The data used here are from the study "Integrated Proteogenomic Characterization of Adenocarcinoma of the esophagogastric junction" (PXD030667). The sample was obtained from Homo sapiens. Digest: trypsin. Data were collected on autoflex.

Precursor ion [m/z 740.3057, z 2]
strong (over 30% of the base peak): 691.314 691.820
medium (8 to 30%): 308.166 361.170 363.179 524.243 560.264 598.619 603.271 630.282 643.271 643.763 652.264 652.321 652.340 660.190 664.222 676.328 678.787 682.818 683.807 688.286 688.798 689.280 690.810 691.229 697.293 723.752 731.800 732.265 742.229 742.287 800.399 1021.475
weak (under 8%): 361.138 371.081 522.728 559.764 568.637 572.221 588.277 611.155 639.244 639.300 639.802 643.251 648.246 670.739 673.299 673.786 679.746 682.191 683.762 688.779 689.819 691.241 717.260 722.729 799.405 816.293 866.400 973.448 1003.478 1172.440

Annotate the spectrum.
{"361.170": "y4", "1172.440": "y11", "643.271": "y12²⁺ +L", "308.166": "b3 +HGL", "524.243": "b5 +SE", "652.340": "b6 +K", "652.264": "b12²⁺", "1021.475": "b10-H3PO4", "559.764": "b11-H3PO4²⁺", "603.271": "b12-H3PO4²⁺", "643.251": "b12-H2O²⁺", "643.763": "b12-NH3²⁺", "678.787": "b13-H2O²⁺", "691.314": "prec-H3PO4²⁺", "731.800": "prec-NH3²⁺", "691.820": "prec-H3PO4²⁺ iso1"}

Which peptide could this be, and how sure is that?
HGLSEKGDS(ph)QPSAS
How sure: secure, 98%

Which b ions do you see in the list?
b3, b5, b6 and b12.

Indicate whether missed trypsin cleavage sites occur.
Missed sites: 1, after K6.

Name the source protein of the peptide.
OCIA domain-containing protein 2 (OCIAD2, Q56VL3), residues 141 to 154.

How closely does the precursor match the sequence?
Referenced to the computed m/z of 740.3092, the error is -4.7 ppm.